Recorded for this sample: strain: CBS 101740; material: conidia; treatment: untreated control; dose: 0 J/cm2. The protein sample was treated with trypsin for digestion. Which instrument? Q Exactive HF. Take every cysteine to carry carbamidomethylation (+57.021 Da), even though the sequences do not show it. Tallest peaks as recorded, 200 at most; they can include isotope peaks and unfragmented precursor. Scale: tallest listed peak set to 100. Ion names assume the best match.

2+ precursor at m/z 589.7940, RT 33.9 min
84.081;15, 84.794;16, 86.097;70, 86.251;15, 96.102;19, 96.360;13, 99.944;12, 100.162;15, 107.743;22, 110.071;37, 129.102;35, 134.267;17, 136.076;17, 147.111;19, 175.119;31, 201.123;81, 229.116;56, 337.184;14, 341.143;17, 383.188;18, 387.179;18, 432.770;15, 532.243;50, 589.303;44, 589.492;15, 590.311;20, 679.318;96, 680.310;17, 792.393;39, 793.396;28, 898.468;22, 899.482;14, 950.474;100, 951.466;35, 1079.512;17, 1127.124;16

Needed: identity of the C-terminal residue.
The residue is arginine (R).

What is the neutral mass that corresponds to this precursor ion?
First m/z − 1.00728, then × 2: 1177.573 Da.

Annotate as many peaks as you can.
950.474: y_9+, 679.318: y_6+, 201.123: a_2+, 86.097: Imm-L/I, 229.116: b_2+, 532.243: y_5+, 792.393: y_7+, 175.119: y_1+, 793.396: y_7+ isotope, 1079.512: y_10+

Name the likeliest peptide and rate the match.
VEGTLFGNGER - 99%

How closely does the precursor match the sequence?
The calculated m/z equals 589.7937; accordingly, the error equals +0.6 ppm.